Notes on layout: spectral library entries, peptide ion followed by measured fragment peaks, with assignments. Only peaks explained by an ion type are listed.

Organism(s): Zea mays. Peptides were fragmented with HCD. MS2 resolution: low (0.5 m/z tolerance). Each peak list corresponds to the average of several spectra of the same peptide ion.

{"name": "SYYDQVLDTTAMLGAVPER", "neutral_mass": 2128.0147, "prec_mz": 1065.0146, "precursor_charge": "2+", "productMz": [175.2,223.2,251.1,384.3,401.3,402.3,414.3,500.4,501.4,529.3,571.4,628.4,629.5,639.3,657.3,738.4,739.4,741.5,742.5,756.5,872.6,873.6,943.6,944.5,1044.6,1045.6,1145.7,1146.6,1260.7,1261.7,1373.8,1374.8,1472.9,1473.8], "RelativeIntensity": [359,345,217,211,953,216,163,268,121,128,142,633,211,129,142,125,128,278,146,193,240,158,307,197,337,177,421,312,655,435,999,757,233,220], "annotation": ["y1+","a2+","b2+","y3-NH3+","y3+","y3+ 13C","b3+","y4+","y4+ 13C","b4+","y5+","y6+","y6+ 13C","b5-H2O+","b5+","b6-H2O+","b6-NH3+","y7+","y7+ 13C","b6+","y8+","y8+ 13C","y9+","y9+ 13C","y10+","y10+ 13C","y11+","y11+ 13C","y12+","y12+ 13C","y13+","y13+ 13C","y14+","y14+ 13C"]}
Estimated probability: 0.99

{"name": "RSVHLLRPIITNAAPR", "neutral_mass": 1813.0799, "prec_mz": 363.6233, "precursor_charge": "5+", "productMz": [136.6,157.1,175.1,240.8,244.1,255.2,272.2,297.3,315.2,343.2,358.3,432.0,471.8,480.4,528.2,537.0,593.6,635.1,643.9,701.1,706.6,845.5], "RelativeIntensity": [70,95,731,144,67,123,999,71,109,219,165,163,83,412,73,623,268,547,70,230,62,91], "annotation": ["y2++","y1-H2O+","y1+","b4++","b2+","y2-NH3+","y2+","b5++","a3+ or y6++","y3+ or b3+","b9+++","b7++","b8-NH3++ or b8-H2O++","b8++ or b4+","y5+","b9++","b10++","b11-H2O++","b11++","b12++","b6+","b7-NH3+"]}
Estimated probability: 0.99

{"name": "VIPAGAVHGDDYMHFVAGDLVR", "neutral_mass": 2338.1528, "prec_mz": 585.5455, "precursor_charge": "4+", "productMz": [175.1,185.2,213.2,387.3,559.4,560.4,630.5,631.4,677.7,712.2,729.5,730.5,798.1,866.6,876.6,877.6,1013.7,1014.7], "RelativeIntensity": [389,963,245,402,379,183,999,342,380,170,916,431,467,751,827,376,304,187], "annotation": ["y1+","a2+","b2+","y3+","y5+","y5+ 13C","y6+","y6+ 13C","y19+++","y12++","y7+","y7+ 13C","y14++","y15++","y8+","y8+ 13C","y9+","y9+ 13C"]}
Estimated probability: 0.99